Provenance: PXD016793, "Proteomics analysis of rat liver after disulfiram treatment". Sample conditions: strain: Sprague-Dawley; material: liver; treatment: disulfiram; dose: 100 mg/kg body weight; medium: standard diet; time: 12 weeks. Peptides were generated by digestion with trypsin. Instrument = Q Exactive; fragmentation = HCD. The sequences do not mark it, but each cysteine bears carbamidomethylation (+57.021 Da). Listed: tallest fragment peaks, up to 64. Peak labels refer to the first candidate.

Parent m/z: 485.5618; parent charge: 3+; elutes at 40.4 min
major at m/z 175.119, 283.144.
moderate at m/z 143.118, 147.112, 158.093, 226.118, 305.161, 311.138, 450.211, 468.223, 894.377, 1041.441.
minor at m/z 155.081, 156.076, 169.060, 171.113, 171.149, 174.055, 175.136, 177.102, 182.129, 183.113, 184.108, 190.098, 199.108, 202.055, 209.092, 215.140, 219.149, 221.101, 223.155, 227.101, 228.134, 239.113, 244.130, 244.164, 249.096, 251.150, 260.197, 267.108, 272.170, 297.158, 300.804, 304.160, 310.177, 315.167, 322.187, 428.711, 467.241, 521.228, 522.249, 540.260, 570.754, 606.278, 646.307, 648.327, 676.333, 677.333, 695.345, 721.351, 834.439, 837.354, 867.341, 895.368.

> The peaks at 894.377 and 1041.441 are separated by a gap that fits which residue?
Gap: 147.064 | Match: phenylalanine (F) | Residue mass: 147.068

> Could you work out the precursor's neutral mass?
In daltons, 1453.664, from (m/z − 1.00728) × 3.

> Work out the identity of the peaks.
147.112 -> y1, 310.177 -> y2, 540.260 -> y4, 677.333 -> y5, 837.354 -> y6, 894.377 -> y7, 1041.441 -> y8, 521.228 -> y8^2, 570.754 -> y9^2, 606.278 -> y10^2, 244.130 -> b2, 315.167 -> b3, 522.249 -> y4-18, 226.118 -> b2-18, 227.101 -> b2-17, 297.158 -> b3-18, 199.108 -> b4-17^2

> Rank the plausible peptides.
* DKAVFGCHETYK (confident, 99%)

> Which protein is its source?
Beta-2-glycoprotein 1 (Apoh, P26644), residues 180 to 191.

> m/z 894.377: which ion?
The identity of the m/z 894.377 peak is y7: the last 7 residues (GCHETYK), charge 1+.

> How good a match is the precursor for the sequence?
Since the calculated m/z is 485.5626, the error works out to -1.7 ppm.